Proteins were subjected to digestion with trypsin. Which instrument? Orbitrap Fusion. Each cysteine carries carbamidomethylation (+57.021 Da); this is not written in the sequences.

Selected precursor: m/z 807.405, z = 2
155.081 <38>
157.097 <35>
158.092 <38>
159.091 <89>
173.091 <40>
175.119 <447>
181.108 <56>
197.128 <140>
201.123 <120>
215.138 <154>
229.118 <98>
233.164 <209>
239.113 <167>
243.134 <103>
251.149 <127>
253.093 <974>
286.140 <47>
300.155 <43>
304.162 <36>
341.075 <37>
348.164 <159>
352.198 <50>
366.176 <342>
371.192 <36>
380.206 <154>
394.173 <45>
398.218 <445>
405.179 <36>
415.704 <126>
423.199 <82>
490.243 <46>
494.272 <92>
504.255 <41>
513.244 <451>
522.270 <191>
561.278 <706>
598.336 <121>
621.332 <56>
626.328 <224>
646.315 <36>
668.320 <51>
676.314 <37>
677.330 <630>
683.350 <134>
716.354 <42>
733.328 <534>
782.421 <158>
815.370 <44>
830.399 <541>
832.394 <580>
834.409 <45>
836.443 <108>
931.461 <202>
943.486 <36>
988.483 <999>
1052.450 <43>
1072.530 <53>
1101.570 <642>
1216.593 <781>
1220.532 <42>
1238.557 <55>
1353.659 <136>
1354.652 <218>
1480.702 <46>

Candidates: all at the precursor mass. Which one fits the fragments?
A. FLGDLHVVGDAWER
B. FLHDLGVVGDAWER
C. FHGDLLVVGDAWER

B fits best.

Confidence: very high
Peak assignments: y1 (175.119); y2 (304.162); y3 (490.243); y4 (561.278); y6 (733.328); y7 (832.394); y8 (931.461); y9 (988.483); y10 (1101.570); y11 (1216.593); y12 (1353.659); y12++ (677.330); b3 (398.218); b4 (513.244); b5 (626.328); b6 (683.350); b7 (782.421); y1-NH3 (158.092); y7-NH3 (815.370); y12-H2O++ (668.320); b3-H2O (380.206); a2 (233.164); a5 (598.336); internal GV (157.097); internal DL-CO (201.123); internal DL (229.118); internal LH (251.149); internal HD (253.093); internal DLG (286.140); internal LHD (366.176); internal VVGD (371.192); internal HDLG (423.199); Imm-W (159.091); y12 isotope (1354.652)
Probable co-eluting peptide: ELELSDEHDGIIELPSGEVGER/3 at m/z 808.39, with b2 (243.134); y6 (646.315); y8 (830.399); y9 (943.486); y10 (1072.530); b11 (1238.557)